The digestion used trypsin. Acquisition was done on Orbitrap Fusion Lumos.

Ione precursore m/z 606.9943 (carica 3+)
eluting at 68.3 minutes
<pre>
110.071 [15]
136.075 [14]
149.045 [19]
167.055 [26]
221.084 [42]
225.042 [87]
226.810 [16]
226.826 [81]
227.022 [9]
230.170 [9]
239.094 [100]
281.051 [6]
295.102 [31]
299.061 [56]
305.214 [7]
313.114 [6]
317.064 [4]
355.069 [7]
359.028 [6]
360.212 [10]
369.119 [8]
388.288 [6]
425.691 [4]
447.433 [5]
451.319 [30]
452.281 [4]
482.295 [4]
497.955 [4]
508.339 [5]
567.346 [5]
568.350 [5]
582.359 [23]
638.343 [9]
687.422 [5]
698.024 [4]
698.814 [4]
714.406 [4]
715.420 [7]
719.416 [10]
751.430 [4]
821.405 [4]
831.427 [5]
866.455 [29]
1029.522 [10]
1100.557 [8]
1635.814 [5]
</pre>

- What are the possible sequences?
  [+304.2071]-FGELDYAHMK[+304.2071] - 99%

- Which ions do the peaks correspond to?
  - 110.07: Imm-H
- 136.08: Imm-Y
- 305.21: cleaved tag
- 360.21: y3^2
- 451.32: y1
- 452.28: b1
- 582.36: y2
- 638.34: b3
- 719.42: y3
- 751.43: b4
- 866.46: b5
- 1029.52: b6
- 1100.56: b7

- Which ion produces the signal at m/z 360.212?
  m/z 360.212 is assigned as y3^2, that is, the last 3 residues (HMK), charge 2+.

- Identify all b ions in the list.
  b1, b3, b4, b5, b6 and b7.

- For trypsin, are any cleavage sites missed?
  Zero missed sites.